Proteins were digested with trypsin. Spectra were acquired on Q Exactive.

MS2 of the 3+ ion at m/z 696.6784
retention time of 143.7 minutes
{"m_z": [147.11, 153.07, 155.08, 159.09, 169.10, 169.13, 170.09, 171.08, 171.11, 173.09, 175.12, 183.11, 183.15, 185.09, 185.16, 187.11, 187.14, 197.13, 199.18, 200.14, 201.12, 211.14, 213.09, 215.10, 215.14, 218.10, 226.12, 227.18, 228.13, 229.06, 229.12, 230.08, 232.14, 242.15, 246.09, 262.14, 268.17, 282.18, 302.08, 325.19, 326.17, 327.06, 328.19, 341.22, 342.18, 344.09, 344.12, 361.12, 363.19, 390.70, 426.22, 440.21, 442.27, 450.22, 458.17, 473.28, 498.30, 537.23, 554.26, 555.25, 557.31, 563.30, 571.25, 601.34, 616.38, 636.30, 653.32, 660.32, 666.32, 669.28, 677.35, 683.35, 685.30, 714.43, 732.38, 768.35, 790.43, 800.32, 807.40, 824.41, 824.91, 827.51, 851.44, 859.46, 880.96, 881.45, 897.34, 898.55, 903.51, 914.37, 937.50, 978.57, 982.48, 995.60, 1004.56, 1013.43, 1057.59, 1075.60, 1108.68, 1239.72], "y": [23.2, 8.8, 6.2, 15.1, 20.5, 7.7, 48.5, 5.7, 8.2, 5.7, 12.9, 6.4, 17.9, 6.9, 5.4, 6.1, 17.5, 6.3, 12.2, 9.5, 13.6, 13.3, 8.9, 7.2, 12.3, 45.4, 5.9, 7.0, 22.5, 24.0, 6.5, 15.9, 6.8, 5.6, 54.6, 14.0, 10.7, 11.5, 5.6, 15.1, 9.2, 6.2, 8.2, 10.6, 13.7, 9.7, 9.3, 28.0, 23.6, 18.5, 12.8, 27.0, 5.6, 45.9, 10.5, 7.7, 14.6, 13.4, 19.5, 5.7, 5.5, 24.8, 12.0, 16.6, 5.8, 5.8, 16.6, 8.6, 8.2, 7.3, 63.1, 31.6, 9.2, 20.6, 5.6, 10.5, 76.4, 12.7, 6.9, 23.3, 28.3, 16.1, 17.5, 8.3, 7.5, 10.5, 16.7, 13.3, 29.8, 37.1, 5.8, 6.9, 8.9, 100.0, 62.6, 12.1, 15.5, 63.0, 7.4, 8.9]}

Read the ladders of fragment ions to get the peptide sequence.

Precursor m/z = 696.6784, charge = 3+, neutral mass = 2087.013 Da.

Take water plus a proton (19.018) as the start and read the y series from the C-terminus:
y1 147.11: +128.09 = K
y2 262.14: +115.03 = D
y3 363.19: +101.05 = T
y4 450.22: +87.03 = S
y5 563.30: +113.08 = L/I
y6 677.35: +114.05 = N
y7 790.43: +113.08 = L/I
y8 903.51: +113.08 = L/I
y9 1004.56: +101.05 = T
y10 1075.60: +71.04 = A
MH+ - last y ion: 1012.42 = a gap of unknown composition

b ladder from the N-terminus, baseline proton = 1.007:
b2 246.09: +245.08 = perhaps M + N (order unknown)
b3 361.12: +115.03 = D
b4 458.17: +97.05 = P
b5 571.25: +113.08 = L/I
b6 685.30: +114.05 = N
b7 800.32: +115.02 = D
b8 914.37: +114.05 = N
b9 1013.43: +99.06 = V

So far the sequence reads <245.08>DPLNDNVATLLNLSTDK, with masses in place of the unread parts. L stands for leucine or isoleucine, which have the same mass.

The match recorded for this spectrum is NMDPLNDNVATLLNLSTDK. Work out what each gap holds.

NM accounts for the 245.08 gap (calc. 245.083).
Calculated mass 2087.020 Da; observed 2087.013 Da.

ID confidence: confident, 99%
Fragment annotation:
ion	m/z
y1	147.11
y2	262.14
y3	363.19
y4	450.22
y5	563.30
y6	677.35
y7	790.43
y8	903.51
y9	1004.56
y10	1075.60
b2	246.09
b3	361.12
b4	458.17
b5	571.25
b6	685.30
b7	800.32
b8	914.37
b9	1013.43
y3-H2O++	173.09
y6-NH3	660.32
y10-H2O	1057.59
b2-NH3	229.06
b3-NH3	344.09
b8-NH3	897.34
a2	218.10
internal VA	171.11
internal LS-H2O	183.11
internal PL-CO	183.15
internal DP-CO	185.09
internal TL-CO	187.14
internal TL-H2O	197.13
internal LL-CO	199.18
internal LN-CO	200.14
internal LS	201.12
internal PL	211.14
internal DP	213.09
internal TL	215.14
internal LL	227.18
internal LN	228.13
internal ND	230.08
internal PLN	325.19
internal DPL	326.17
internal LLN	341.22
internal NDN	344.12
internal DPLN	440.21
internal TLLN	442.27
internal PLNDN	554.26
internal PLNDNV	653.32
Apparently also in the isolation window: QAIQQNPAMLPALLQQLGR, charge 3, m/z 697.39; its peaks: y1 175.12, y2 232.14, y4 473.28, y5 601.34, b6 683.35, y6 714.43, y7 827.51, b8 851.44, y8 898.55, b9 982.48, y9 995.60, y10 1108.68, y11 1239.72